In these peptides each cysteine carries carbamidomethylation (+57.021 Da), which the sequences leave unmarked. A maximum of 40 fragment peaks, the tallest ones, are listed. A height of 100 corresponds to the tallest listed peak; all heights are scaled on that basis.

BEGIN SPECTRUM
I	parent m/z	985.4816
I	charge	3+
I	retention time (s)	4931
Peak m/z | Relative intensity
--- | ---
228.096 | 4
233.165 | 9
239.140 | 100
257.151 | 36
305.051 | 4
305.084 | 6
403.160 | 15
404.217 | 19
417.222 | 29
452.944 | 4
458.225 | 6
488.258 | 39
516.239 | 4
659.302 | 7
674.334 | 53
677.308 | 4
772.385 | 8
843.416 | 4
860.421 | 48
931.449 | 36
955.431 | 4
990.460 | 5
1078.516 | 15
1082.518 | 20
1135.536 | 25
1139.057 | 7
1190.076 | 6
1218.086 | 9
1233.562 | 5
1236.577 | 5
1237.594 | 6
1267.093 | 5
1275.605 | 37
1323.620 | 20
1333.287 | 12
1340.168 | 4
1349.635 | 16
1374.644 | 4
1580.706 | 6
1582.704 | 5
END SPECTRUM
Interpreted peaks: 417.222 [y(4)] | 488.258 [y(5) +A] | 674.334 [y(6) +W] | 860.421 [y(7) +W] | 931.449 [y(8) +A] | 1078.516 [y(9) +F] | 1135.536 [y(10) +G] | 1236.577 [y(11) +T] | 516.239 [b(5)-17]
Peptide matches:
#1 TLFNGTLALTGRDQETTGFAWWAGNAR, good, 90%
Elemental formula: C132H196N38O40 | Error: -8.2 ppm | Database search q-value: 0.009 | Precursor neutral mass: 2953.423 Da

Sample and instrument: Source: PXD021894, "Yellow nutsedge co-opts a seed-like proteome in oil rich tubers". Sample details: organism: Cyperus esculentus var. sativus. Protease for the digest: trypsin. Which instrument and fragmentation? Q Exactive HF and HCD.